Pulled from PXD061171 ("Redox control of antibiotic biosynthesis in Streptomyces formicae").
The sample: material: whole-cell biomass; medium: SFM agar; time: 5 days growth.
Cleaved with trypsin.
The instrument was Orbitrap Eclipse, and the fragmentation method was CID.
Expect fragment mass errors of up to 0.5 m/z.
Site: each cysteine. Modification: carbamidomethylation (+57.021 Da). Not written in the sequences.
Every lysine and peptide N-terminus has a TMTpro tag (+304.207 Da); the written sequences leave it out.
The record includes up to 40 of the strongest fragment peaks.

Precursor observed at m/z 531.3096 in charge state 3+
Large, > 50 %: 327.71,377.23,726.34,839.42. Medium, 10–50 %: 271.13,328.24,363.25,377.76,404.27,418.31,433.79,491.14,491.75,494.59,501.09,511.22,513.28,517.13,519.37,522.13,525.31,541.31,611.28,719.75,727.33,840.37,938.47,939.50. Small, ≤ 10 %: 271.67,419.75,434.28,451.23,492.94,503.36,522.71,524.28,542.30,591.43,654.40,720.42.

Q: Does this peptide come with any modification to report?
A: No modifications to list.

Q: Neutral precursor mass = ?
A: By the relation M = (m/z − 1.00728) × 3, M is 1590.907 Da.

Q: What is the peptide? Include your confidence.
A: VHLVIDSYVSR
Est. probability: 99%

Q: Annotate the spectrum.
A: b2^2+ = 271.13, b3^2+ = 327.71, b4^2+ = 377.23, b1 = 404.27, b5^2+ = 433.79, b6^2+ = 491.14, a2 = 513.28, y4 = 524.28, precursor-18^3+ = 525.31, b2 = 541.31, b2 iso1 = 542.30, y5 = 611.28, b3 = 654.40, y6 = 726.34, y6 iso1 = 727.33, y7 = 839.42, y7 iso1 = 840.37, y8 = 938.47, y8 iso1 = 939.50

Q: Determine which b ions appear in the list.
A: b1, b2, b3, b4, b5 and b6.

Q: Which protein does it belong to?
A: Aspartyl/asparaginyl beta-hydroxylase-related dioxygenase (KY5_0479c, A0A291Q1V8), residues 177 to 187.